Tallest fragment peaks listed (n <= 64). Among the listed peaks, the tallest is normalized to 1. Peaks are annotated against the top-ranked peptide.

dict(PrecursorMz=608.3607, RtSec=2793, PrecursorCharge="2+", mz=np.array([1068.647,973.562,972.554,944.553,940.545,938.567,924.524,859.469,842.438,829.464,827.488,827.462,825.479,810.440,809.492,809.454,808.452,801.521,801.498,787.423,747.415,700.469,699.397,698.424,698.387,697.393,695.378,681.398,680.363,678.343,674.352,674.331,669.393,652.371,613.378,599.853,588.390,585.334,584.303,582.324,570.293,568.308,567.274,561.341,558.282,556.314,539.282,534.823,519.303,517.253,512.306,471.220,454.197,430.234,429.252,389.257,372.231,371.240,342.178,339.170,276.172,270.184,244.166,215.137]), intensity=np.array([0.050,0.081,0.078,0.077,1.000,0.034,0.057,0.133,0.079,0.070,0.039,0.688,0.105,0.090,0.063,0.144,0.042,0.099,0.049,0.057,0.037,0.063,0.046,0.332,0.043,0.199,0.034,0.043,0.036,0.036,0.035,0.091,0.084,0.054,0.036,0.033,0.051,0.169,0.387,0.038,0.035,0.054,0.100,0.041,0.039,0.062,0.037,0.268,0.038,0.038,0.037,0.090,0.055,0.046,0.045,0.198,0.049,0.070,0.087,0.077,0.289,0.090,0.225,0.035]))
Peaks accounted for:
- y2, 244.166
- y5, 585.334
- y6, 698.424
- y7, 827.462
- y8, 940.545
- y9, 1068.647
- y9^2, 534.823
- b2, 276.172
- b3, 389.257
- b7, 859.469
- b7^2, 430.234
- b8, 972.554
- y5-NH3, 568.308
- y6-NH3, 681.398
- y7-H2O, 809.454
- y7-NH3, 810.440
- b3-H2O, 371.240
- b3-NH3, 372.231
- b5-H2O, 613.378
- b7-NH3, 842.438
- a8, 944.553
- precursor-NH3^2, 599.853
- internal INN, 342.178
- internal EINN, 471.220
- b8 M+1, 973.562
Candidates, best first:
  FKLEINNLPK (prob. 0.70)
  FKLELNNLPK (prob. 0.30)
The I/L forms fit the peaks equally well.
Measured neutral mass: 1214.707 Da

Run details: Organism(s): Adineta vaga. Sample conditions: material: whole animal soluble protein extract. For digestion, trypsin was used. Acquired on timsTOF Pro.